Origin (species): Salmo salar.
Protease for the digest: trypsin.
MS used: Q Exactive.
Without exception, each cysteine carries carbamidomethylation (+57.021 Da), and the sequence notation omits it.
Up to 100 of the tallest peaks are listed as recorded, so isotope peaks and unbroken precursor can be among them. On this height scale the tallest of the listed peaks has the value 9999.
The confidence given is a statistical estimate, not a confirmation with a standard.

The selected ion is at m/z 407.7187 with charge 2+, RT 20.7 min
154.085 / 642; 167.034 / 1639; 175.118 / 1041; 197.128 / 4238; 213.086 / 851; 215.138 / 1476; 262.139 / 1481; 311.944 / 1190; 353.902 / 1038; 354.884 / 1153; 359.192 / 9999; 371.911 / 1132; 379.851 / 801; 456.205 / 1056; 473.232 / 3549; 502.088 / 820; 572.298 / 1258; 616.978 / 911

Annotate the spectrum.
262.139: y2 +DK; 359.192: y3 +P; 473.232: y4 +N; 572.298: y5 +V; 456.205: y4-NH3; 215.138: a2; 213.086: int PD

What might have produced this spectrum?
1) EIVNPDK [fairly high]

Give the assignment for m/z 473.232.
Ion: y4. m/z: 473.232. Corresponds to the last 4 residues (NPDK), charge 1+.

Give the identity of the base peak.
The m/z 359.192 peak is y3, meaning the last 3 residues (PDK), charge 1+.

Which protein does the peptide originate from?
Complement C3 (LOC106595495, A0A1S3QRL5), residues 195 to 201; the same sequence is also encoded elsewhere (other genes: 2).

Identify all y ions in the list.
y2, y3, y4 and y5.